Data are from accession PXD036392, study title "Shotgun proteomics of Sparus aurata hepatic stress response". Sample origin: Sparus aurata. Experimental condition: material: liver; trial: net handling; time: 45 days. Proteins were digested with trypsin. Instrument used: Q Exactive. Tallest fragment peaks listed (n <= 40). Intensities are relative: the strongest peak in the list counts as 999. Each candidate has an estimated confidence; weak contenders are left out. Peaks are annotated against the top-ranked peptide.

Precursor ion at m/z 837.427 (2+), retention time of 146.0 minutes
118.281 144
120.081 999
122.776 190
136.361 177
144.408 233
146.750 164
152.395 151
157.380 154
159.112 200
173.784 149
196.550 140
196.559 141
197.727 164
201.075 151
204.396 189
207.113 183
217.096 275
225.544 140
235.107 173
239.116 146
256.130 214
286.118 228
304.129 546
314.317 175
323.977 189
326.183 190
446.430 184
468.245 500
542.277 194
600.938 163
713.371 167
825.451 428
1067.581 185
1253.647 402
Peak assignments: y4 (468.245), y7 (825.451), y9 (1067.581), y11 (1253.647), b2 (235.107), b2-H2O (217.096), b3-H2O (304.129), a2 (207.113), imm. F (120.081)
Proposed sequence: FSSVADLEIMLFSSK
Match probability: 90%
Formula: C76H120N16O24S | Bond coverage: 5 of 14 | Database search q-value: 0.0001 | Species: Sparus aurata | Observed mass: 1672.839 Da | Residues the ladder does not order: F1-S2, S3-V4, A5-D6, L7-E8, I9-L11, F12-K15